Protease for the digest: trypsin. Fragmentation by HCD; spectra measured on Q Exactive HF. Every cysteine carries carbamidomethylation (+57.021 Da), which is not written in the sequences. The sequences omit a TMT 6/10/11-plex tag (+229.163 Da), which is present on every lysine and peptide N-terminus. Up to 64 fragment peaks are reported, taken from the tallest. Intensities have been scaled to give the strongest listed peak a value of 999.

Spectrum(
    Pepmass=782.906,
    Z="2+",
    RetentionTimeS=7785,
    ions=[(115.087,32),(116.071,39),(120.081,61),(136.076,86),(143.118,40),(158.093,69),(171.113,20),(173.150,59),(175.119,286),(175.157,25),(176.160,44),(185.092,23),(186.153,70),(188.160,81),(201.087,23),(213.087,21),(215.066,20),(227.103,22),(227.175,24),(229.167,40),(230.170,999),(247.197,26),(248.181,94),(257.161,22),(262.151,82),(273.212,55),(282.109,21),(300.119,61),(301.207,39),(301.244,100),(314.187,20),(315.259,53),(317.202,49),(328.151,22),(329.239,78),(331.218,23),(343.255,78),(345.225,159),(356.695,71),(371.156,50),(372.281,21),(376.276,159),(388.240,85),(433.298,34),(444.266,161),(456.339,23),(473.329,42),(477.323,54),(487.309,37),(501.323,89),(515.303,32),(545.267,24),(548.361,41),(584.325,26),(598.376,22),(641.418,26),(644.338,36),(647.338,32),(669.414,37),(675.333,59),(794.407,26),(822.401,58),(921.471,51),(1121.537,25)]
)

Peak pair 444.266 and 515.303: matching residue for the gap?
Taking the difference yields 71.037, in agreement with alanine (A), residue mass 71.037.

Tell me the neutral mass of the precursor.
Take the m/z, subtract 1.00728, multiply what remains by 2, and you get 1563.797 Da.

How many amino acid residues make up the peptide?
The peptide has 12 residues.

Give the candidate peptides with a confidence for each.
VDACFVPSDAVR (99%)

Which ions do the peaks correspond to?
m/z 120.081: immonium F
m/z 158.093: y1-NH3
m/z 175.119: y1
m/z 230.170: cleaved tag
m/z 257.161: y2-NH3
m/z 282.109: int(PSD-H2O)
m/z 300.119: int(PSD)
m/z 301.244: a1
m/z 329.239: b1
m/z 345.225: y3
m/z 371.156: int(PSDA)
m/z 444.266: b2
m/z 487.309: a3
m/z 515.303: b3
m/z 644.338: y6
m/z 647.338: a4
m/z 675.333: b4
m/z 794.407: a5
m/z 822.401: b5
m/z 921.471: b6
m/z 1121.537: y10

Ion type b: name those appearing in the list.
b1, b2, b3, b4, b5 and b6.

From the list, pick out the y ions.
y1, y3, y6 and y10.

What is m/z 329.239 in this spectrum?
It is b1 at m/z 329.239: the first residue (V), charge 1+.